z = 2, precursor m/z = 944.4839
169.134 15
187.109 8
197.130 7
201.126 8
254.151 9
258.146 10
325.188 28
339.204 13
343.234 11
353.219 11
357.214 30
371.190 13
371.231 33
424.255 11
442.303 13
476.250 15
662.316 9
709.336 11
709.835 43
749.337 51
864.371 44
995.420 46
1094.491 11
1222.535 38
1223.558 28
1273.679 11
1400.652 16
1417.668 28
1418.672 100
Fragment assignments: 476.250 is y5, 662.316 is y7, 749.337 is y8, 864.371 is y9, 995.420 is y10, 1094.491 is y11, 1222.535 is y13, 1418.672 is y15, 709.835 is y15++, 187.109 is b2, 357.214 is b4, 201.126 is y2-NH3, 258.146 is y3-NH3, 1400.652 is y15-H2O, 339.204 is b4-H2O, 169.134 is int. PV-CO, 197.130 is int. PV, 254.151 is int. PVG, 325.188 is int. PVGA, 371.231 is int. SLGL, 424.255 is int. PVGAV
Likeliest peptide: VSLGLPVGAVMN[+0.9840]SADNSGAK (98%)
Chemical formula: C79H134N22O29S
Monoisotopic mass: 1886.9408 Da
Precursor mass error: +6.6 ppm
Bonds covered: 10 of 19
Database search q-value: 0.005
Protein: Large ribosomal subunit protein uL14 (rpl23, Q54G86)
Residues: 13-32
Species: Dictyostelium discoideum

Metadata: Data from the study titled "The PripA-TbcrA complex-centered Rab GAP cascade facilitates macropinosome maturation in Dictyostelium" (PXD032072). In terms of species, the sample is from Dictyostelium discoideum. Enzymatic digestion was performed using trypsin. The measurements used Q Exactive as the mass spectrometer and HCD for fragmentation.